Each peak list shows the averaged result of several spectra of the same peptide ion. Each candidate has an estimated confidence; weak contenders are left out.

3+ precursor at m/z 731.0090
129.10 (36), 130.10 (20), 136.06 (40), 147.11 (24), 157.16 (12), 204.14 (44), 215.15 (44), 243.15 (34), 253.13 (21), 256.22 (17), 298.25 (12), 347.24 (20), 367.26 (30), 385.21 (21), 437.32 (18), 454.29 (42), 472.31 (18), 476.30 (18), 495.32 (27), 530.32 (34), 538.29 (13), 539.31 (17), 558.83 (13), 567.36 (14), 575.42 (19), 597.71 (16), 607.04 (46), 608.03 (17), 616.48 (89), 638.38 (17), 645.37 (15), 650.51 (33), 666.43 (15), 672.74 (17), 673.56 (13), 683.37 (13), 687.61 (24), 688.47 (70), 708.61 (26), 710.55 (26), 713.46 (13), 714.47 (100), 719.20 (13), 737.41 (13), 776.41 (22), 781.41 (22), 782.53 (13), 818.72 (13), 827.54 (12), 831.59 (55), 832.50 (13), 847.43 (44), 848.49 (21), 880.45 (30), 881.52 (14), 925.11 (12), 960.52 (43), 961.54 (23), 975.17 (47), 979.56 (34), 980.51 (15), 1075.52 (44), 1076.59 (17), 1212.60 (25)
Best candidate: IETGHQDVVHDIAMDYYGK
Confidence in the match: 0.99
PTMs: none | Calculated monoisotopic mass: 2190.0052 Da | Matched intensity: 60%
Peak assignments: y1 147.11, y2 204.14, y3 367.26, y4 530.32, y5 645.37, y6 776.41, y7 847.43, y8 960.52, y9 1075.52, y10 1212.60, y10^2 607.04, y14^2 827.54, y17^2 975.17, y17^3 650.51, b2 243.15, b6 666.43, b7 781.41, b8 880.45, b9 979.56, b10^2 558.83, b11^2 616.48, b12^2 672.74, b13^2 708.61, b15^2 831.59, y1-H2O 129.10, a2 215.15, a6 638.38, b5 or y9^2 538.29, immonium Y 136.06, b7 M+1 782.53, y7 M+1 848.49, b8 M+1 881.52, b9 M+1 980.51, y9 M+1 1076.59

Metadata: This one is from Zea mays. The fragments were produced by HCD. Fragments were measured at unit resolution, so match them within 0.5 m/z.